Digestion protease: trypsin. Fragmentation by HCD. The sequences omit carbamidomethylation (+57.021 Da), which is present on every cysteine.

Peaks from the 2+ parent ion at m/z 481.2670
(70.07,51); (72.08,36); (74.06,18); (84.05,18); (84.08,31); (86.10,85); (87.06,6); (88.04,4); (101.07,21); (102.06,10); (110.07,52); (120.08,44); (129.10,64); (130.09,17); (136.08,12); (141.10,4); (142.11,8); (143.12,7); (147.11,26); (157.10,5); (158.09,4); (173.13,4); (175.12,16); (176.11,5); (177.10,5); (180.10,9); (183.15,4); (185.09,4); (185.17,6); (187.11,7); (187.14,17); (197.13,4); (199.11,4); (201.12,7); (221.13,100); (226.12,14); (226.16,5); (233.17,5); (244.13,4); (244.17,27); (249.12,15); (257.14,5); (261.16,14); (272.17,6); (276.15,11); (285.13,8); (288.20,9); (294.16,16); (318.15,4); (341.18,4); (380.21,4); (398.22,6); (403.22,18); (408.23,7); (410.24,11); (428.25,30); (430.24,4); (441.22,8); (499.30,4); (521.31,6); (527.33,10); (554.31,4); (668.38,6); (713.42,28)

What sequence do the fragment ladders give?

Precursor (2+) at m/z 481.2670: neutral mass 960.519 Da.

Series: y; read from: C-terminus; start: water plus a proton (19.018):
y1 147.11: +128.09 = K
y2 261.16: +114.05 = N
y3 408.23: +147.07 = F
y4 521.31: +113.08 = L/I
y5 668.38: +147.07 = F
Gap between the last y ion and the whole peptide (MH+): 293.15 = maybe H + R; order not shown

b series, read from the N-terminus, beginning at a proton (1.007):
b(n) 157.10: +156.09 = maybe R, or G + V; order not shown
b(n) 294.16: +137.06 = H
b(n) 441.22: +147.06 = F
b(n) 554.31: +113.09 = L/I
Taking water and the last b ion from MH+ leaves 389.21 = an unread stretch

Result: <156.09>HFLFNK, incomplete where a mass is shown. Mass does not tell L from I, so L stands for either.

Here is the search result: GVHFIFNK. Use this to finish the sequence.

156.09 Da is GV, whose residues add up to 156.090.
Whole peptide: calculated 960.518 Da, measured 960.519.

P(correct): 0.99
Peak labels:
* 147.11 = y1
* 261.16 = y2
* 408.23 = y3
* 521.31 = y4
* 668.38 = y5
* 403.22 = y6++
* 157.10 = b2
* 294.16 = b3
* 441.22 = b4
* 554.31 = b5
* 130.09 = y1-NH3
* 244.13 = y2-NH3
* 276.15 = b3-H2O
* 129.10 = a2
* 257.14 = int(HF-CO)
* 285.13 = int(HF)
* 398.22 = int(HFI)
* 72.08 = Imm-V
* 84.08 = Imm-K-NH3
* 86.10 = Imm-L/I
* 87.06 = Imm-N
* 110.07 = Imm-H
* 120.08 = Imm-F